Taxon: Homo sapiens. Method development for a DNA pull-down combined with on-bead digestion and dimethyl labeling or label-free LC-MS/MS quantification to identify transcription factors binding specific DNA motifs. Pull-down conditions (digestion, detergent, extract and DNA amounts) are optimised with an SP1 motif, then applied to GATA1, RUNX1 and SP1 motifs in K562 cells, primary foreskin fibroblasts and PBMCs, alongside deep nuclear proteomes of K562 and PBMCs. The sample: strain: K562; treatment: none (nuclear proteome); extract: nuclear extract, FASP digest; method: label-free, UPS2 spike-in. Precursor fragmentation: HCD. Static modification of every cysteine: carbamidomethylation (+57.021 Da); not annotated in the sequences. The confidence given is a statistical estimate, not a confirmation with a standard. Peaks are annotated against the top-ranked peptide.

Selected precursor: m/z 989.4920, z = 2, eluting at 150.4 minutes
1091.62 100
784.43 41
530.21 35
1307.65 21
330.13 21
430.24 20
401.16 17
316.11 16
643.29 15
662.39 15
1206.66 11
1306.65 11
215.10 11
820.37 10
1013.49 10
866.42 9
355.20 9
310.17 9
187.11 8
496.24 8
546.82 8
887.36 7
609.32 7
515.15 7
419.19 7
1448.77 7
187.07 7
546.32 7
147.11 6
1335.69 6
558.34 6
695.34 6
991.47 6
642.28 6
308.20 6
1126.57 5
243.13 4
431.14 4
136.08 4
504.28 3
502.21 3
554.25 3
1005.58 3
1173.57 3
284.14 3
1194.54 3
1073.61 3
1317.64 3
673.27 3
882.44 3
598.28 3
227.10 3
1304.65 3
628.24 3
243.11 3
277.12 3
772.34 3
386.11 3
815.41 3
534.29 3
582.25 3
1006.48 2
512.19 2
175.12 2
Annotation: 147.11 (y1); 430.24 (y3); 558.34 (y4); 784.43 (y6); 1091.62 (y9); 546.32 (y9 2+); 1206.66 (y10); 1335.69 (y11); 1448.77 (y12); 882.44 (y15 2+); 215.10 (b2); 330.13 (b3); 401.16 (b4); 530.21 (b5); 643.29 (b6); 772.34 (b7); 887.36 (b8); 1194.54 (b11); 1073.61 (y9-H2O); 512.19 (b5-H2O); 187.11 (a2); 502.21 (a5); 187.07 (internal DA); 227.10 (internal PE); 243.13 (internal EI); 284.14 (internal PW); 308.20 (internal PPI); 316.11 (internal DAE); 355.20 (internal PEK); 534.29 (internal PPIPE); 662.39 (internal PPIPEK); 546.82 (y9 2+ isotope)
Best candidate: DVDAEIEDPPIPEKPWK (0.99)
Theoretical neutral mass: 1976.9731 Da; Precursor mass error: -1.9 ppm; Protein's organism: Homo sapiens; Order not fixed by the main ion series: D1-V2, P9-I11, P12-E13, P15-W16